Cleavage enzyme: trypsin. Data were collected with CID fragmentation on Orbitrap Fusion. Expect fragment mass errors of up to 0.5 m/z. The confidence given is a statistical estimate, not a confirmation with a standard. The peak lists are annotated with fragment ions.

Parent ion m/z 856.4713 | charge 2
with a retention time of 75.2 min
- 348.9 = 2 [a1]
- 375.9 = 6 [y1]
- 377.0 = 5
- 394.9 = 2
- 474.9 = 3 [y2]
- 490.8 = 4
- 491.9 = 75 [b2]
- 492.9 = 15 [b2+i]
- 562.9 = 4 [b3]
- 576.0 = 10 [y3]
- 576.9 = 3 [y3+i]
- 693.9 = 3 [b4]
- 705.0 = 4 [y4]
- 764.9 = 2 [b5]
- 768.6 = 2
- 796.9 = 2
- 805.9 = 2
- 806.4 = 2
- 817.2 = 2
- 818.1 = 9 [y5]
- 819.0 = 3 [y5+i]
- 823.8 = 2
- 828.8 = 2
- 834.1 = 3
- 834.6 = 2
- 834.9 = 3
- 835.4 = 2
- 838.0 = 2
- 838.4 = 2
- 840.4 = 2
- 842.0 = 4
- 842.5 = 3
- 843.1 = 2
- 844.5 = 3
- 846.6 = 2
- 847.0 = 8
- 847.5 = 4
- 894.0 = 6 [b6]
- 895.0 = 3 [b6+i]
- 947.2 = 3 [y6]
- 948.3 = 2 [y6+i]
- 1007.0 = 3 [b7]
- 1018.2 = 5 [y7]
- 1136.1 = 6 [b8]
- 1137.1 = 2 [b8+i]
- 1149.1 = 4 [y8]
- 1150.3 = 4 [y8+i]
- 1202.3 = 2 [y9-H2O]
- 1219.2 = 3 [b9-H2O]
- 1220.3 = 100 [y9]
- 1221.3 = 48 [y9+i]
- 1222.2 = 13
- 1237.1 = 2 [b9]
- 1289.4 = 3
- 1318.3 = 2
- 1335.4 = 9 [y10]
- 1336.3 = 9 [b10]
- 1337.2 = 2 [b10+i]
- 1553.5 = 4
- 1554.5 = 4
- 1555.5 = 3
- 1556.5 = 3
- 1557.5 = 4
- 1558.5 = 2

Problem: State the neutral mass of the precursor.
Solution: 1710.928 Da, i.e. (m/z − 1.00728) × 2.

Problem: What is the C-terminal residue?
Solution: Lysine (K).

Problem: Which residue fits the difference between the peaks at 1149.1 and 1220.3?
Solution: The peaks are 71.2 apart, matching alanine (A) with residue mass 71.0.

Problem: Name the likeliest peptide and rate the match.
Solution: (+229.16)-FDAMAELETVK(+229.16)
Confidence: secure, 99%